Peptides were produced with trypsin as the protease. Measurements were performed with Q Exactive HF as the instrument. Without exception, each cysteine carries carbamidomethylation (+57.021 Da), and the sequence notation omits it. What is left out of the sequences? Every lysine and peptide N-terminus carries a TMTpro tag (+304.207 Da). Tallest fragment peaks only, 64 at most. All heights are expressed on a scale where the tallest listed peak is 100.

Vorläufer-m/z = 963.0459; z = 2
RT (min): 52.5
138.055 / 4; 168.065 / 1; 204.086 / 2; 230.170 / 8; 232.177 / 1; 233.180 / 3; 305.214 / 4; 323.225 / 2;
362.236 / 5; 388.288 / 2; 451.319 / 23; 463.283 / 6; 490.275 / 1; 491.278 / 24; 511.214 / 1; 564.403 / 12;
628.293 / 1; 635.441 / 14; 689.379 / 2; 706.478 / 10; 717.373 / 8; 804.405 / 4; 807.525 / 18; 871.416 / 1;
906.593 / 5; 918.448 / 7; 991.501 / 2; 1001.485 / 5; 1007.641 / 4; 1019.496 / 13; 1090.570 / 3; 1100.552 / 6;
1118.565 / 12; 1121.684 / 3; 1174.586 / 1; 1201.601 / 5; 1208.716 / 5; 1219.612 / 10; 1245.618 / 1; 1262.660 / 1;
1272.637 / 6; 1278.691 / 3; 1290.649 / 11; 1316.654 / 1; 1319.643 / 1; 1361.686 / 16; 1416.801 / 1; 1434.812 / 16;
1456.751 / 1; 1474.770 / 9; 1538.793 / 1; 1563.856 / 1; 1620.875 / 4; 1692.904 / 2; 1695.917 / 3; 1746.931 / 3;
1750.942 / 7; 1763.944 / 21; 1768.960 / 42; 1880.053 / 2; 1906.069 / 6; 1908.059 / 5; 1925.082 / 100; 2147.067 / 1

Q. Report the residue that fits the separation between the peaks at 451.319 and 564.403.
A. Gap 113.084: leucine or isoleucine (L/I), residue mass 113.084.

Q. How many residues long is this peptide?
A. The peptide has 13 residues.

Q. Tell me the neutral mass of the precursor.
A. The expression (m/z − 1.00728) × 2 evaluates to 1924.077 Da.

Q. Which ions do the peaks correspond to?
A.
mz,ion
451.319,y1
564.403,y2
635.441,y3
706.478,y4
807.525,y5
906.593,y6
1007.641,y7
1121.684,y8
1208.716,y9
1434.812,y11
1563.856,y12
362.236,b1
491.278,b2
717.373,b4
804.405,b5
918.448,b6
1019.496,b7
1118.565,b8
1219.612,b9
1290.649,b10
1361.686,b11
1474.770,b12
1416.801,y11-H2O
1001.485,b7-H2O
1100.552,b8-H2O
1201.601,b9-H2O
1272.637,b10-H2O
1456.751,b12-H2O
463.283,a2
689.379,a4
991.501,a7
1090.570,a8
1262.660,a10
1925.082,precursor
628.293,internal-PESNTV
305.214,cleaved tag

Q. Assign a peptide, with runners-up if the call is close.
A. GEPESNTVTAAIK [99%]

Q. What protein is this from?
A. Vacuolar protein sorting 13 homolog A (Vps13a, A0A8I5ZVN0), residues 1582 to 1594; it is shared, with other genes numbering 1.

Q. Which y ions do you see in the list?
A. y1, y2, y3, y4, y5, y6, y7, y8, y9, y11 and y12.